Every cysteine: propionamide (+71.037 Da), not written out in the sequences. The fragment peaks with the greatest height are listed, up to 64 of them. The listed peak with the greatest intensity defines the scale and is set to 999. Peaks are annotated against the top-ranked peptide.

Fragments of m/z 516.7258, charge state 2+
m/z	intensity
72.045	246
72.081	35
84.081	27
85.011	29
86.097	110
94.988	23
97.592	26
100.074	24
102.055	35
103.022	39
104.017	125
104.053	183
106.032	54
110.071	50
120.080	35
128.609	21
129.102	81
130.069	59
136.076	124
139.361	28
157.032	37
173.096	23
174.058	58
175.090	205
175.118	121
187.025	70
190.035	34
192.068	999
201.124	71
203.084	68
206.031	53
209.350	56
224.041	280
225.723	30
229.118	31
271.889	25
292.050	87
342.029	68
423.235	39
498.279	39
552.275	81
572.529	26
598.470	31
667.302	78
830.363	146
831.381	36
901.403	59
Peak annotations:
175.118 → y1
423.235 → y3
552.275 → y4
667.302 → y5
830.363 → y6
901.403 → y7
203.084 → b2
175.090 → a2
102.055 → imm E
104.053 → imm M
120.080 → imm F
136.076 → imm Y
Suggested sequence: MAYDETFR
P(correct): 0.99
Modifications: none
Intensity explained: 28%
Cleavages seen: 6 of 7
Protein match: Centrosome-associated protein ALMS1 (Alms1, Q8K4E0)
Position in protein: 1531-1538
Taxon: Mus musculus
Order not fixed by the main ion series: T6-F7

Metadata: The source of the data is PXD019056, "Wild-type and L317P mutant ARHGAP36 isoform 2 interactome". The sample was obtained from Mus musculus. Digestion of the proteins employed trypsin.